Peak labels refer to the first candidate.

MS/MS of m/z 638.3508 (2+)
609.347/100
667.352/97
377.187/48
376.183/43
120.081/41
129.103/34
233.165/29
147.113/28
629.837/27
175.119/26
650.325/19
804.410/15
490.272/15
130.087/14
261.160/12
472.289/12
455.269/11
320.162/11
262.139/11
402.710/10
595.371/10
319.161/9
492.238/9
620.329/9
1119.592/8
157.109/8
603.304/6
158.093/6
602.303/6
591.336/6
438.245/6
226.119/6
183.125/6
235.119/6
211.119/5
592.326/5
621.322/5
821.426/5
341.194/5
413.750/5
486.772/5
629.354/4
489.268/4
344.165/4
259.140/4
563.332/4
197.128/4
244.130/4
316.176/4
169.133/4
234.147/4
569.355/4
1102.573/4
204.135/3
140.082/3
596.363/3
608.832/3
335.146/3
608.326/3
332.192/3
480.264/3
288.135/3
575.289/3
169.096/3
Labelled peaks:
y1	175.119
y4	472.289
y5	609.347
y7	821.426
y10	1119.592
b4	455.269
b6	667.352
b7	804.410
b7++	402.710
y1-H2O	157.109
y1-NH3	158.093
y2-NH3	259.140
y5-H2O	591.336
y5-NH3	592.326
y10-NH3	1102.573
b2-NH3	211.119
b4-NH3	438.245
b6-NH3	650.325
precursor-NH3++	629.837
internal PV-CO	169.133
internal PV	197.128
internal HP	235.119
Candidates: {"RALNPDHPVTR": "99%"}
Mods: none
Formula: C54H90N20O16
Calculated mass: 1274.6844 Da
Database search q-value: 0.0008
Neutral mass: 1274.687 Da
Order not fixed by the main ion series: A2-N4, P5-D6, P8-T10

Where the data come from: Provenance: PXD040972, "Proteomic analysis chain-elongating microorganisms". The sample: organism: Clostridium kluyveri-dominated enrichment culture; material: cell pellet; medium: mineral medium. Digestion was done with trypsin. MS2 spectra: HCD, acquired on Q Exactive.